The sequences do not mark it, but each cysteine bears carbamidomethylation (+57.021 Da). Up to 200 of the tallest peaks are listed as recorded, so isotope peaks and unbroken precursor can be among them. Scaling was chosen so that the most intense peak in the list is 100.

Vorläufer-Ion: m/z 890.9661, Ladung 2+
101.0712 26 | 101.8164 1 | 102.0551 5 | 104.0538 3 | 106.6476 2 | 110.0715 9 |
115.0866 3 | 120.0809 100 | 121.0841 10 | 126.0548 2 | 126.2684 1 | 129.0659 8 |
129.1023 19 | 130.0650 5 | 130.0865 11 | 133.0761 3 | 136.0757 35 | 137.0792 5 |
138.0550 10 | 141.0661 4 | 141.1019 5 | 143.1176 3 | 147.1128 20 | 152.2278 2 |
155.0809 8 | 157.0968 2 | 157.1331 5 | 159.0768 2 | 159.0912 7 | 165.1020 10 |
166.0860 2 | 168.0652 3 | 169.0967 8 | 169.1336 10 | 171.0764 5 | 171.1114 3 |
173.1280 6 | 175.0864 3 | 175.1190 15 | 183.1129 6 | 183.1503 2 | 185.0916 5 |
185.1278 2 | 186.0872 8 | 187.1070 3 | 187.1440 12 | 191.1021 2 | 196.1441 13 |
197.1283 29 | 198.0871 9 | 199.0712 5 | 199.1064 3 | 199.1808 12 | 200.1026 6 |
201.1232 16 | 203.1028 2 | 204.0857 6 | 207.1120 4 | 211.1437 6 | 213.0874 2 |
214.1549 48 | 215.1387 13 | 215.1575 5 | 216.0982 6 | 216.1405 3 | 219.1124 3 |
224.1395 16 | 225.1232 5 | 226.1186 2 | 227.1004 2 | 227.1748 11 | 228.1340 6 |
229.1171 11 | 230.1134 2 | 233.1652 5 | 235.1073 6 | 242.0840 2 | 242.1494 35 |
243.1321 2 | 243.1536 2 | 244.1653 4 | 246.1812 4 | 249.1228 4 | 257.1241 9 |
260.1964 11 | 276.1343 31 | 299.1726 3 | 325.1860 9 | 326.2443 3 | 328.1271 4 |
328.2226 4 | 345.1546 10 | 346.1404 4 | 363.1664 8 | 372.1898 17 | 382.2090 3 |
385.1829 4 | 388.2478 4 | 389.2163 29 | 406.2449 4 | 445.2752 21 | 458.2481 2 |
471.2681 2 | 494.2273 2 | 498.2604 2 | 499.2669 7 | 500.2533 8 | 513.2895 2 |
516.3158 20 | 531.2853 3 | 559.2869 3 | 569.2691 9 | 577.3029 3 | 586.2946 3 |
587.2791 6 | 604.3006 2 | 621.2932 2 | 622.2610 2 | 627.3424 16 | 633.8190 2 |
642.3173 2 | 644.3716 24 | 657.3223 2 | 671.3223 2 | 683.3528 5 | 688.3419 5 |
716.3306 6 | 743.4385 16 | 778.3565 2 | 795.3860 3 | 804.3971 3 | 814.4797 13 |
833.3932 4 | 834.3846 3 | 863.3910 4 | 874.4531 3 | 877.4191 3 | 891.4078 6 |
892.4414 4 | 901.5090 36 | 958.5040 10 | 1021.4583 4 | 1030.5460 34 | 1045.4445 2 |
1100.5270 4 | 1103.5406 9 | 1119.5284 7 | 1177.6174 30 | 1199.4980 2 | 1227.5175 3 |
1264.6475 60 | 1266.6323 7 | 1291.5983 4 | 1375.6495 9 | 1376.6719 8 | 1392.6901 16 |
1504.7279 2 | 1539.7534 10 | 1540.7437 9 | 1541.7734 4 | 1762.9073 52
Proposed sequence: QLFQSFESAVQAGQIK
Est. probability: 0.99
Modifications: none
Chemical formula: C80H125N21O25
Mass error: +1.2 ppm
Matched intensity: 57%
Bond coverage: 13 of 15
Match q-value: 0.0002
Source protein: Plectin isoform X1 (plecb, A0A8M9PDC8)
Protein positions: 1739-1754
Protein's organism: Danio rerio
Order taken from the database: Q1-L2, G13-Q14
Fragment matches: 101.0712: a1, 102.0551: immonium E, 120.0809: immonium F, 121.0841: immonium F iso1, 129.0659: internal-AG, 129.1023: y1-H2O, 130.0865: y1-NH3, 141.0661: internal-SA-H2O, 143.1176: internal-AV-CO, 147.1128: y1, 159.0768: internal-SA, 171.1114: internal-AV, 186.0872: internal-GQ, 198.0871: internal-QS-H2O, 200.1026: internal-QA, 207.1120: internal-SF-CO, 214.1549: a2, 215.1575: a2 iso1, 216.0982: internal-QS, 224.1395: b2-H2O, 225.1232: b2-NH3, 228.1340: internal-VQ, 235.1073: internal-SF, 242.1494: b2, 243.1536: b2 iso1, 257.1241: internal-QAG, 260.1964: y2, 276.1343: internal-FQ, 299.1726: internal-AVQ, 345.1546: internal-FQS-H2O, 363.1664: internal-FQS, 372.1898: b3-NH3, 385.1829: internal-QAGQ, 389.2163: b3, 445.2752: y4, 499.2669: b4-H2O, 500.2533: b4-NH3, 516.3158: y5, 586.2946: b5-H2O, 587.2791: b5-NH3, 604.3006: b5, 627.3424: y6-NH3, 644.3716: y6, 688.3419: y13-NH3++, 743.4385: y7, 814.4797: y8, 863.3910: b7-NH3, 901.5090: y9, 1021.4583: b9-NH3, 1030.5460: y10, 1177.6174: y11, 1264.6475: y12, 1375.6495: b13-H2O, 1392.6901: y13

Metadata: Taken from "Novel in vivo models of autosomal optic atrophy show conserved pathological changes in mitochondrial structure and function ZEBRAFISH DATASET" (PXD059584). The analysed material came from Danio rerio. The study tests how loss of Opa1, the gene behind autosomal optic atrophy, affects mitochondrial proteins in vivo, using zebrafish opa1 crispant larvae. Heads of opa1 crispant and buffer-injected control larvae at about 123 hours post fertilisation were compared by label-free proteomics. Sample conditions: material: larval heads. The peptides result from digestion with trypsin. Spectra were acquired on Q Exactive. Fragment m/z values are singly charged equivalents where a charge could be assigned, and as recorded otherwise.